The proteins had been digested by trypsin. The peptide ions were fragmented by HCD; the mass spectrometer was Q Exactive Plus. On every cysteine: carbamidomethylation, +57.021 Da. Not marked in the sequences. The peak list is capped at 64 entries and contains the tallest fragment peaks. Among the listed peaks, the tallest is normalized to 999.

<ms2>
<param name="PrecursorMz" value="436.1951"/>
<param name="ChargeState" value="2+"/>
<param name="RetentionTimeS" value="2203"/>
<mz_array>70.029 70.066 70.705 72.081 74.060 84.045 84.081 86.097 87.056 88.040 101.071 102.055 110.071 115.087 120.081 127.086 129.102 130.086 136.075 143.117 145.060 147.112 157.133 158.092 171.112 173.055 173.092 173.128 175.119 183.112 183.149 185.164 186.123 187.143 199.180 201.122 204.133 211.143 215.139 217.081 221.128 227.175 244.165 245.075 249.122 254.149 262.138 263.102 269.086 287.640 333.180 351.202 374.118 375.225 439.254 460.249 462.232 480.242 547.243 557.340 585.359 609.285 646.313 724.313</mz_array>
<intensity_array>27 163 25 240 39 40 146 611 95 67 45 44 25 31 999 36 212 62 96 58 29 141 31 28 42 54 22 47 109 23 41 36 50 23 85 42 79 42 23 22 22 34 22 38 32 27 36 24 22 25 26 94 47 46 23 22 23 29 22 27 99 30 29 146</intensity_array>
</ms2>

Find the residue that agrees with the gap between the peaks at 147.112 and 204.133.
Delta = 57.021; match: glycine (G) (residue mass 57.021).

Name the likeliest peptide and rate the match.
FN[Deamidated]EEFGK
How sure: 99%

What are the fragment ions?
{"120.081": "F immonium", "129.102": "y1-H2O", "84.081": "K-NH3 immonium", "724.313": "y6", "147.112": "y1", "351.202": "y3", "204.133": "y2", "130.086": "y1-NH3", "186.123": "y2-H2O", "374.118": "internal N[Deamidated]EE", "102.055": "E immonium", "84.045": "E-H2O immonium", "609.285": "y5", "480.242": "y4", "263.102": "b2", "462.232": "y4-H2O"}

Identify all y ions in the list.
y1, y2, y3, y4, y5 and y6.

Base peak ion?
Ion: F immonium. m/z: 120.081. Corresponds to the immonium ion of phenylalanine.

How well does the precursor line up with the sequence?
Calculated m/z 436.1953 implies an error of -0.3 ppm.

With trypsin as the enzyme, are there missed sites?
Count: 0.